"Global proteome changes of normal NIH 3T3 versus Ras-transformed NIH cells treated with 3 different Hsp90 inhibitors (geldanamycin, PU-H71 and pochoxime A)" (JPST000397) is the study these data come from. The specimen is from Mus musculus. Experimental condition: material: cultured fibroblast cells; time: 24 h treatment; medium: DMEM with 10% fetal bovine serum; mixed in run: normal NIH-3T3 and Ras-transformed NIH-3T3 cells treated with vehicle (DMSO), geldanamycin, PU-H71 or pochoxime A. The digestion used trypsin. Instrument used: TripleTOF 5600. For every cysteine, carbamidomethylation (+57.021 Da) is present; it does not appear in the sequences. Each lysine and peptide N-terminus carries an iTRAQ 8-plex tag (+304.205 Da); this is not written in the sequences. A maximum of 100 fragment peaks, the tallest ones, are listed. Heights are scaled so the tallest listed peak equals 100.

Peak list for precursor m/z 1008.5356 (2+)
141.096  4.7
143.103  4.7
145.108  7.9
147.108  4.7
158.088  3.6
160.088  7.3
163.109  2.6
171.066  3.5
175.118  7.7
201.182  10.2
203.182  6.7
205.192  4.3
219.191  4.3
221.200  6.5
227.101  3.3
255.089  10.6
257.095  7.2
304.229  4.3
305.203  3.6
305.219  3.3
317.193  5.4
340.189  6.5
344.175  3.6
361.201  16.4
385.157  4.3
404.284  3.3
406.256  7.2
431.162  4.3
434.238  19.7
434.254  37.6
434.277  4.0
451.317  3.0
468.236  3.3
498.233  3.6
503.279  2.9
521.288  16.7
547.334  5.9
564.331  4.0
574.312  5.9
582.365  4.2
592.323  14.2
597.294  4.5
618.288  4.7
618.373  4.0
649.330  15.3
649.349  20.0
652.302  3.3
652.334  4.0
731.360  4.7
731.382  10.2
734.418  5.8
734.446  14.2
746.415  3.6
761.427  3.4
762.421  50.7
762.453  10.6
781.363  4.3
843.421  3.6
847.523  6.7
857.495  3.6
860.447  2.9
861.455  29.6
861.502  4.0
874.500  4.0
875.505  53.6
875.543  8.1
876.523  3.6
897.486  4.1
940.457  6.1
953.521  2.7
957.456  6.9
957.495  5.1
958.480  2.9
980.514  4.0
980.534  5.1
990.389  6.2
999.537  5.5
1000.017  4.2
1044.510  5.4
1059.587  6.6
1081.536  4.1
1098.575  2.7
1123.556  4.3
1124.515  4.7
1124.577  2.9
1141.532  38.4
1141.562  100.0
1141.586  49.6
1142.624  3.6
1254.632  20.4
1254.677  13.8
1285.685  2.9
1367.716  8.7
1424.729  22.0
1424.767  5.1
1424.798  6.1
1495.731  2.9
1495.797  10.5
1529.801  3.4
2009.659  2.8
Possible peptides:
* ESAGLIPSPELQEWR, probability 0.99
Mods: only the fixed ones
Monoisotopic mass: 2015.0631 Da
Precursor error: -3.2 ppm
Bonds covered: 12 of 14
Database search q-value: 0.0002
From protein: 55 kDa erythrocyte membrane protein (Mpp1, P70290)
Protein positions: 213-227
Species: Mus musculus
Measured neutral mass: 2015.057 Da
Order not shown by the fragments: P9-E10, Q12-E13
Annotation:
175.118 y1
227.101 internal PE
344.175 y2-NH3
361.201 y2
406.256 a1
434.254 b1
503.279 b2-H2O
521.288 b2
564.331 a3
574.312 b3-H2O
592.323 b3
618.288 y4
649.349 b4
731.382 y5
762.421 b5
857.495 b6-H2O
875.505 b6
940.457 y7-NH3
957.495 y7
999.537 prec-H2O 2+
1000.017 prec-NH3 2+
1044.510 y8
1059.587 b8
1123.556 y9-H2O
1141.562 y9
1254.632 y10
1285.685 b10
1367.716 y11
1424.767 y12
1495.797 y13